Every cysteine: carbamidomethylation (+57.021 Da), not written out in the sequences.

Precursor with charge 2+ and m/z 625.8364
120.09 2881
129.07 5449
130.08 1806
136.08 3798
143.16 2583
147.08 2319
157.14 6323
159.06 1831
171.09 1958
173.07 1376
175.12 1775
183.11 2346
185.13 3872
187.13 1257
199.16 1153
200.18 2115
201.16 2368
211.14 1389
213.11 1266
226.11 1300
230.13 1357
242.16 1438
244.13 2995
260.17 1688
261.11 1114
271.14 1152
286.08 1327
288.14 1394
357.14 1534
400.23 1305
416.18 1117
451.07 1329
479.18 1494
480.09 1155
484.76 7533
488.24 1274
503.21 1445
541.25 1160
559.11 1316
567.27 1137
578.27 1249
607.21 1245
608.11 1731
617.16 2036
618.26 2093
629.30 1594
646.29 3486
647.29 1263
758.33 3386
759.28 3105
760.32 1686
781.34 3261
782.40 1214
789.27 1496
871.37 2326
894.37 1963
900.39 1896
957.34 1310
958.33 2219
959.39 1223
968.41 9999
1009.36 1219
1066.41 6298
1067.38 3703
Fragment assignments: y1 147.08; y4 416.18; y5 503.21; y6 618.26; y7 781.34; y8 894.37; y9 1009.36; y10 1066.41; b2 185.13; b3 242.16; b4 357.14; y1-H2O 129.07; y3-NH3 286.08; a2 157.14; immonium Y 136.08; y7+i 782.40; y10+i 1067.38
ID: ALGDLYDSLGVK [0.99]
Chemical formula: C56H91N13O19
Error: +2.3 ppm
Cleavages seen: 8 of 11
Measured neutral mass: 1249.658 Da
Residues the ladder does not order: A1-L2, L9-V11

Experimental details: Organism: Exaiptasia diaphana. Sample conditions: material: host tissue fraction (symbionts removed). Digestion protease: trypsin. Mass spectrometer Orbitrap Fusion Lumos, fragmentation HCD. The fragment scans are low resolution (about ±0.5 m/z).